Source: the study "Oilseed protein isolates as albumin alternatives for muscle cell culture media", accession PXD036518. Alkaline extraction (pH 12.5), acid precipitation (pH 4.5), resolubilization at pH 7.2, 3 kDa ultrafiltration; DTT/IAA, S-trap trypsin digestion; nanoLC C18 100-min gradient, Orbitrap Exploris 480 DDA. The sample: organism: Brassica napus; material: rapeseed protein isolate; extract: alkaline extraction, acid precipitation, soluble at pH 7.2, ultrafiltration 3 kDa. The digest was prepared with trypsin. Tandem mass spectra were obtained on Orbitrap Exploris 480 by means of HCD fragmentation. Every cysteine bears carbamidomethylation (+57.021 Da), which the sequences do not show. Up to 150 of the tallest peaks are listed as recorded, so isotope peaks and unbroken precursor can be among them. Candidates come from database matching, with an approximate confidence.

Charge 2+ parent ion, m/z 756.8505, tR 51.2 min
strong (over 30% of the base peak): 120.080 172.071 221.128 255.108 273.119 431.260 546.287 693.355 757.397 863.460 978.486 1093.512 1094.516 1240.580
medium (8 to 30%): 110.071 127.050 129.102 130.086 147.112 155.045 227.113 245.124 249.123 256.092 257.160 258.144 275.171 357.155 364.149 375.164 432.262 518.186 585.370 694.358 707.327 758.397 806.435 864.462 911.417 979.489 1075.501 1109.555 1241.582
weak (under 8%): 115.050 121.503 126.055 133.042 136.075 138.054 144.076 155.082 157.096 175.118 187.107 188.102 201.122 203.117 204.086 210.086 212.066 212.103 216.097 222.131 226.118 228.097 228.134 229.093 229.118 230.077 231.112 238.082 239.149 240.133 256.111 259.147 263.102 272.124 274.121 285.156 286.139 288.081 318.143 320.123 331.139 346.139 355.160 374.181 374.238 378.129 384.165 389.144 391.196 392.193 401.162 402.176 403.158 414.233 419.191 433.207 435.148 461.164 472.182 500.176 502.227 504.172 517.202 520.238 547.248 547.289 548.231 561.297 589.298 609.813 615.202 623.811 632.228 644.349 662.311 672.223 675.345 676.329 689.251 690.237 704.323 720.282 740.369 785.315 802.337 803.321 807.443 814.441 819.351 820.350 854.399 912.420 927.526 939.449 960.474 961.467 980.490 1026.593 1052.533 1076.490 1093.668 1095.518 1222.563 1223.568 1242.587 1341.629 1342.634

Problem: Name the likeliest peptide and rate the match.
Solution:
1) GNTFDDGIFDGVQK	very high, 99%

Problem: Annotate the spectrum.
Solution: 147.112 = y1, 275.171 = y2, 374.238 = y3, 431.260 = y4, 546.287 = y5, 693.355 = y6, 806.435 = y7, 863.460 = y8, 978.486 = y9, 1093.512 = y10, 1240.580 = y11, 1341.629 = y12, 172.071 = b2, 273.119 = b3, 129.102 = y1-H2O, 130.086 = y1-NH3, 257.160 = y2-H2O, 258.144 = y2-NH3, 414.233 = y4-NH3, 675.345 = y6-H2O, 676.329 = y6-NH3, 960.474 = y9-H2O, 1075.501 = y10-H2O, 1076.490 = y10-NH3, 1222.563 = y11-H2O, 662.311 = y12-H2O++, 155.045 = b2-NH3, 255.108 = b3-H2O, 256.092 = b3-NH3, 402.176 = b4-H2O, 403.158 = b4-NH3, 517.202 = b5-H2O, 518.186 = b5-NH3, 632.228 = b6-H2O, 689.251 = b7-H2O, 690.237 = b7-NH3, 802.337 = b8-H2O, 803.321 = b8-NH3, 144.076 = a2, 245.124 = a3, 157.096 = internal GV, 188.102 = internal NT-CO, 216.097 = internal NT, 221.128 = internal TF-CO, 228.134 = internal VQ, 231.112 = internal TF-H2O, 249.123 = internal TF, 263.102 = internal FD, 272.124 = internal DGV, 285.156 = internal GVQ, 286.139 = internal DGI, 288.081 = internal DDG, 320.123 = internal FDG, 346.139 = internal TFD-H2O, 364.149 = internal TFD, 378.129 = internal FDD, 419.191 = internal FDGV, 433.207 = internal DGIF, 435.148 = internal FDDG, 120.080 = immonium F, 222.131 = internal TF-CO iso1, 256.111 = b3-H2O iso1, 259.147 = y2-NH3 iso1, 274.121 = b3 iso1, 432.262 = y4 iso1, 547.289 = y5 iso1, 694.358 = y6 iso1, 807.443 = y7 iso1, 864.462 = y8 iso1, 979.489 = y9 iso1, 980.490 = y9 iso2, 1094.516 = y10 iso1, 1095.518 = y10 iso2, 1223.568 = y11-H2O iso1, 1241.582 = y11 iso1, 1242.587 = y11 iso2, 1342.634 = y12 iso1

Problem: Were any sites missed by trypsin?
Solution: No site was missed.